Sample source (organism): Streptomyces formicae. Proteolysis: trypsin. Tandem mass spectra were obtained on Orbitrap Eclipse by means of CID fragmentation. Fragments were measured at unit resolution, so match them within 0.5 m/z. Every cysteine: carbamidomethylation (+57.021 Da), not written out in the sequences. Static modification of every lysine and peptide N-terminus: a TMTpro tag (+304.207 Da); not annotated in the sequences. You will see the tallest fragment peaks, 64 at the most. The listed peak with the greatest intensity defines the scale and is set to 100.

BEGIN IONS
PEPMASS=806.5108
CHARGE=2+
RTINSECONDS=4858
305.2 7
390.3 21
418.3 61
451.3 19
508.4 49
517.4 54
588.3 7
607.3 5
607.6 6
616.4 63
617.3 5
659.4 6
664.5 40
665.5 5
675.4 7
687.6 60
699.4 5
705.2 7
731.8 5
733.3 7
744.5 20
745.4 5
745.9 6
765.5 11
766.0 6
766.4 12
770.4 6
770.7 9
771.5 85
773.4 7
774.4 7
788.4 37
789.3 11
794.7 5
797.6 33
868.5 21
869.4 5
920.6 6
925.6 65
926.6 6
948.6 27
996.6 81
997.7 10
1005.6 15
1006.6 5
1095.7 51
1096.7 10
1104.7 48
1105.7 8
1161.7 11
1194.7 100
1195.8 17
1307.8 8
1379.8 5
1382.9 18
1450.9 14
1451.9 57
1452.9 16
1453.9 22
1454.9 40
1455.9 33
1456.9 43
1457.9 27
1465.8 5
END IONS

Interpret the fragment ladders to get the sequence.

In neutral form, the 2+ precursor at m/z 806.5108 has a mass of 1611.007 Da.

y series (read from the C-terminus; start 19.018, water plus a proton):
y1 451.3: +432.3 = K(+304.21)
y2 508.4: +57.1 = G
y3 607.6: +99.2 = V
y4 664.5: +56.9 = G
y6 868.5: +204.0 = possibly F + G, or G + M(+15.99)
y7 925.6: +57.1 = G
y8 996.6: +71.0 = A
y9 1095.7: +99.1 = V
y10 1194.7: +99.0 = V
From the last y ion to the whole peptide (MH+): 417.3 = L/I with the terminal +304.21

b ions read from the N-terminal end; the starting point is a proton (1.007):
b1 418.3: +417.3 = L/I with the terminal +304.21
b2 517.4: +99.1 = V
b3 616.4: +99.0 = V
b4 687.6: +71.2 = A
b5 744.5: +56.9 = G
b7 948.6: +204.1 = possibly F + G, or G + M(+15.99)
b8 1005.6: +57.0 = G
b9 1104.7: +99.1 = V
b10 1161.7: +57.0 = G
From: last b ion; to: whole peptide (MH+ - H2O); difference: 432.3 = K(+304.21)

So far the sequence reads LVVAG<gap 204.1>GVGK, with masses in place of the unread parts. I and L are not distinguished.

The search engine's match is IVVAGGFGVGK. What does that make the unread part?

GF weighs 204.090, for the gap of 204.1.
The peptide's calculated mass is 1611.001 Da.

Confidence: 99%
Annotated peaks: 390.3: a(1) | 418.3: b(1) | 451.3: y(1) | 508.4: y(2) | 517.4: b(2) | 588.3: a(3) | 607.6: y(3) | 616.4: b(3) | 617.3: b(3) isotope | 659.4: a(4) | 664.5: y(4) | 665.5: y(4) isotope | 687.6: b(4) | 744.5: b(5) | 745.4: b(5) isotope | 797.6: precursor-H2O 2+ | 868.5: y(6) | 869.4: y(6) isotope | 920.6: a(7) | 925.6: y(7) | 926.6: y(7) isotope | 948.6: b(7) | 996.6: y(8) | 997.7: y(8) isotope | 1005.6: b(8) | 1006.6: b(8) isotope | 1095.7: y(9) | 1096.7: y(9) isotope | 1104.7: b(9) | 1105.7: b(9) isotope | 1161.7: b(10) | 1194.7: y(10) | 1195.8: y(10) isotope